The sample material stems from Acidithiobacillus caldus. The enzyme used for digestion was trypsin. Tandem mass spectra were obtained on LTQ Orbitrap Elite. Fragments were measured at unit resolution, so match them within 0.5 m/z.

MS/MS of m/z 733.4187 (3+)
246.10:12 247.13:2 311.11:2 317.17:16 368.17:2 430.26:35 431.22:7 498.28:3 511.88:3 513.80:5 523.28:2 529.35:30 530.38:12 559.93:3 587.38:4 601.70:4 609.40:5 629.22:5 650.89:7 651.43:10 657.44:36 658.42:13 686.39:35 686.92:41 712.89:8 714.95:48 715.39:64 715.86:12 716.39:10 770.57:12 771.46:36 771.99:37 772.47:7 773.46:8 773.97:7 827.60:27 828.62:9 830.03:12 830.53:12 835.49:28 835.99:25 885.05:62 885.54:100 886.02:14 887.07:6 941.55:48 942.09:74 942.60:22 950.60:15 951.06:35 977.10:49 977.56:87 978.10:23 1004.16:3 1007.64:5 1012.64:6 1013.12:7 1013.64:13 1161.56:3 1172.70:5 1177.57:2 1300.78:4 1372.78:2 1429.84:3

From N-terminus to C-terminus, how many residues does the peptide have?
Residue count: 21.

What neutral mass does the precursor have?
Using (m/z − 1.00728) × 3, the mass is 2197.234 Da.

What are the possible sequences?
NAIGAILSRFEQAGLQVIAAR - near certain, 99%

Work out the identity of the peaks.
246.10 y2, 317.17 y3, 430.26 y4, 431.22 y4 iso1, 523.28 b6-NH3, 529.35 y5, 530.38 y5 iso1, 650.89 b12^2, 657.44 y6, 658.42 y6 iso1, 686.39 b13^2, 714.95 b14^2, 770.57 y7, 771.46 b15^2, 773.46 y14^2, 827.60 y8, 828.62 y8 iso1, 830.03 y15^2, 835.49 b16^2, 885.05 b17^2, 941.55 b18^2, 950.60 y18^2, 977.10 b19^2, 1012.64 b20^2, 1172.70 b11, 1300.78 b12

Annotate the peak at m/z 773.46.
m/z 773.46: y14^2, the last 14 residues (SRFEQAGLQVIAAR), charge 2+.

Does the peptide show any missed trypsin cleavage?
Missed cleavage count: 1; located after R9.